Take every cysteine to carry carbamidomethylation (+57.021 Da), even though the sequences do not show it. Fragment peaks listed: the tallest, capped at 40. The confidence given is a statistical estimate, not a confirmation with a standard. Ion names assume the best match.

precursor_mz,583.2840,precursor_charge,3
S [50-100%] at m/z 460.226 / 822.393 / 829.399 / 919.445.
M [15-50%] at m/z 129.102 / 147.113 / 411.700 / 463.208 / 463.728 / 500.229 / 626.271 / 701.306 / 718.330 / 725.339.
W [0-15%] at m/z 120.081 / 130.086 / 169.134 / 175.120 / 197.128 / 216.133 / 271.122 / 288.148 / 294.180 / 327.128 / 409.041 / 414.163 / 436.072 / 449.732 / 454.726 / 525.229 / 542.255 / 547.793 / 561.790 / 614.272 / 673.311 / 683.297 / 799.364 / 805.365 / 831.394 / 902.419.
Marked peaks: PV-CO internal = 169.134; y1 = 175.120; PV internal = 197.128; SK internal = 216.133; b2-NH3 = 271.122; b2 = 288.148; PPV internal = 294.180; PDN internal = 327.128; y7^2 = 411.700; PDNS internal = 414.163; b8-H2O^2 = 454.726; y8^2 = 460.226; y4 = 463.208; b8^2 = 463.728; b4 = 500.229; PDNSK internal = 542.255; b10^2 = 561.790; b5 = 614.272; y5 = 626.271; a6 = 673.311; b6-H2O = 683.297; b6 = 701.306; y6 = 725.339; y7-NH3 = 805.365; y7 = 822.393; b7 = 829.399; y8-NH3 = 902.419; y8 = 919.445
Interpretation: MRPDNSKPPVYGACR (firm)
PTMs: only the fixed ones
Calculated mass: 1746.8294 Da
Cleavages seen: 10 of 14
From protein: Fumarylacetoacetase (Fah, P35505)
Protein positions: 180-194
Observed mass: 1746.830 Da
Residues the ladder does not order: M1-R2, P3-D4, G12-C14

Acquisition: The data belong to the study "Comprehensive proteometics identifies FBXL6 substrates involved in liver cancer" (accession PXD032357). The biological material was derived from Mus musculus. Sample conditions: material: liver tissue; health: normal tissue. Proteins were proteolysed with trypsin. Spectra were recorded on Orbitrap Fusion using HCD fragmentation.